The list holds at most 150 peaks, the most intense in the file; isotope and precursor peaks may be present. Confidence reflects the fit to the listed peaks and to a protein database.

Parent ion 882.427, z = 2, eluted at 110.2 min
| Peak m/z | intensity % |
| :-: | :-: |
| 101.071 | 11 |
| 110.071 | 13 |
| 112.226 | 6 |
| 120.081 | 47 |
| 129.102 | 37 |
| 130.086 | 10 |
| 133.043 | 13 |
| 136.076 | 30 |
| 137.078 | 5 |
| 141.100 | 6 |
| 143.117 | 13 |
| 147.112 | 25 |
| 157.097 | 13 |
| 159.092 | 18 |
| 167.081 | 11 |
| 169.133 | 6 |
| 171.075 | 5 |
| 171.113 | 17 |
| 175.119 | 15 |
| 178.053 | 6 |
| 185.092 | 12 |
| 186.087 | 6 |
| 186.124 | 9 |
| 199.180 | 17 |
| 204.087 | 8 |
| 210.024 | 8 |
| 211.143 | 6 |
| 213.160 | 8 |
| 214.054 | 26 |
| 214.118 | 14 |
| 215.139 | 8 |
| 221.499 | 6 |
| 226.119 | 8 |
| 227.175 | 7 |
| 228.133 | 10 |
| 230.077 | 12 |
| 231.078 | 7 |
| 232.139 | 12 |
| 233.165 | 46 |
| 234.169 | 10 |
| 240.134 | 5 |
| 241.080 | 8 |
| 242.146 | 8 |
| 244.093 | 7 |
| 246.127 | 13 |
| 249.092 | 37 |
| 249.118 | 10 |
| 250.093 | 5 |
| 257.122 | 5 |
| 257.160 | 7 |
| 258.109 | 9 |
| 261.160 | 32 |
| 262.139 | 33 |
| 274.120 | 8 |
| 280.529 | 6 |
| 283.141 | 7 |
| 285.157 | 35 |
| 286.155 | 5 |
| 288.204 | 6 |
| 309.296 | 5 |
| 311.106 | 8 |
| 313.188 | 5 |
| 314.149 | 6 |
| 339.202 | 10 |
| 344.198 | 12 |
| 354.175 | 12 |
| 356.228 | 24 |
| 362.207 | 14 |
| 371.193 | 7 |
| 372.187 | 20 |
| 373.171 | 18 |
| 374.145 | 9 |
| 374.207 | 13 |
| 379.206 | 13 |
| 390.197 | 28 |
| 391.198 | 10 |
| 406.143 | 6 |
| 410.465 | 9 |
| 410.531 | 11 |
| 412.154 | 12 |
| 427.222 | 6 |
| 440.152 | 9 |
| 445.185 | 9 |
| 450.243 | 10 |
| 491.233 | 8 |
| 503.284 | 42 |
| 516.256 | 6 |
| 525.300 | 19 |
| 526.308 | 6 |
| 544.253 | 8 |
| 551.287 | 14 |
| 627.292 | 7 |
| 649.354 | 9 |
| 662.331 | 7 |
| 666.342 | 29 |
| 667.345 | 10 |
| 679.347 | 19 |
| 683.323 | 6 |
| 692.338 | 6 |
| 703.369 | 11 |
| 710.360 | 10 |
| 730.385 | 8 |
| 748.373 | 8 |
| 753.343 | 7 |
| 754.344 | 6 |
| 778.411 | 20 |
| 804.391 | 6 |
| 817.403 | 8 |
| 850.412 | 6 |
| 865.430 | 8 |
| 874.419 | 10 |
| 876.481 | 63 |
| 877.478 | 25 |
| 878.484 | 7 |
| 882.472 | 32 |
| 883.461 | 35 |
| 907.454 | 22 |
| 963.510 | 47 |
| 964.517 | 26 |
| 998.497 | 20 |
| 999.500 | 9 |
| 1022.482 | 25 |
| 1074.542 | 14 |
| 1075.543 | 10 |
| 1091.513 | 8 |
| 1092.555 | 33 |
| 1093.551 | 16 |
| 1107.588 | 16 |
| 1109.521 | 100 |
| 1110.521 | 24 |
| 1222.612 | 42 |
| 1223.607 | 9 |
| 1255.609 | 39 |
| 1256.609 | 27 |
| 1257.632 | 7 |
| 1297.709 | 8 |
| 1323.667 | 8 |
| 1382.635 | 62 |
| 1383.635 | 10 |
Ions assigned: 101.071 (Q immonium), 129.102 (y1-18), 130.086 (y1-17), 136.076 (Y immonium), 137.078 (Y immonium isotope), 147.112 (y1), 262.139 (y2), 372.187 (y3-18), 373.171 (y3-17), 374.207 (internal-PLY), 390.197 (y3), 391.198 (y3 isotope), 491.233 (b4-18), 503.284 (y4), 666.342 (y5), 667.345 (y5 isotope), 876.481 (y7), 877.478 (y7 isotope), 878.484 (y7 2nd isotope), 963.510 (y8), 964.517 (y8 isotope), 1074.542 (y9-18), 1075.543 (y9-18 isotope), 1092.555 (y9), 1093.551 (y9 isotope), 1255.609 (y10), 1256.609 (y10 isotope)
Hits:
1) LYTMYESPLYLQDK [secure]
Mods: none; Formula: C82H122N16O25S; Calculated monoisotopic mass: 1762.8488 Da; Cleavages seen: 9 of 13; Protein match: Palmitoyl-protein thioesterase 1 (DPMN_073926, A0A9D3YGQ0); Position in protein: 21-34; Observed mass: 1762.839 Da

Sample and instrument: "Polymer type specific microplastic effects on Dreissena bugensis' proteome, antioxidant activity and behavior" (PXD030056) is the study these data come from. Origin (species): Dreissena rostriformis bugensis. Conditions of this sample: material: digestive gland. Digest: trypsin. MS instrument: Q Exactive HF-X.